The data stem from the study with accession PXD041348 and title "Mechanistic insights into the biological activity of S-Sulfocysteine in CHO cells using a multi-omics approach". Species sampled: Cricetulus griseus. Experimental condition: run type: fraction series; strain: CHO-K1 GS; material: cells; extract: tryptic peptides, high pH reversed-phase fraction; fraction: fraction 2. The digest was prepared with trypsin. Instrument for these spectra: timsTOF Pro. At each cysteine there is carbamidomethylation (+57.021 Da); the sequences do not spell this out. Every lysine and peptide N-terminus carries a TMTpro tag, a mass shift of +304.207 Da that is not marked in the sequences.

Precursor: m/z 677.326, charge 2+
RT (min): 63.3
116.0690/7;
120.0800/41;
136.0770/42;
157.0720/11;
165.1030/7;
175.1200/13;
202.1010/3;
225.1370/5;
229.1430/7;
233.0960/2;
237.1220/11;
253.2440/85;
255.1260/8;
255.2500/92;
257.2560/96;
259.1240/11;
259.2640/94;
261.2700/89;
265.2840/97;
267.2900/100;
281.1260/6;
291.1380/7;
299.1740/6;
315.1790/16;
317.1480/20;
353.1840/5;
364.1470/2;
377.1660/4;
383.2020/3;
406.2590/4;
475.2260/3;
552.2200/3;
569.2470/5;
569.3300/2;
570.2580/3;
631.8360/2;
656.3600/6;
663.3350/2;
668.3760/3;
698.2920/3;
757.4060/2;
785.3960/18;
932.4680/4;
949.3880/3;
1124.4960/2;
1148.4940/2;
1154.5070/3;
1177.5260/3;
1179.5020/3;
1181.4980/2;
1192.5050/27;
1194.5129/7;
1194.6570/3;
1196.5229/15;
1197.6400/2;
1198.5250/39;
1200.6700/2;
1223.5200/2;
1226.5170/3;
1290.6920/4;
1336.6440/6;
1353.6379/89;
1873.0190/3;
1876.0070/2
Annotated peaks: 175.1200 y1, 569.2470 y4, 698.2920 y5, 406.2590 b1, 569.3300 b2, 656.3600 b3, 785.3960 b4, 932.4680 b5, 552.2200 y4-NH3, 757.4060 a4, 1353.6379 precursor, 120.0800 imm. F, 136.0770 imm. Y
Best candidate: TYSEFCSR
Confidence: good
Also possible: -
Chemical formula: C52[13C]7H89N13[15N]2O19S
Matched intensity: 20%
Bond coverage: 6 of 7
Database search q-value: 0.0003
Protein's organism: Cricetulus griseus
Observed mass: 1352.637 Da
Residues whose order the peaks leave open: C6-S7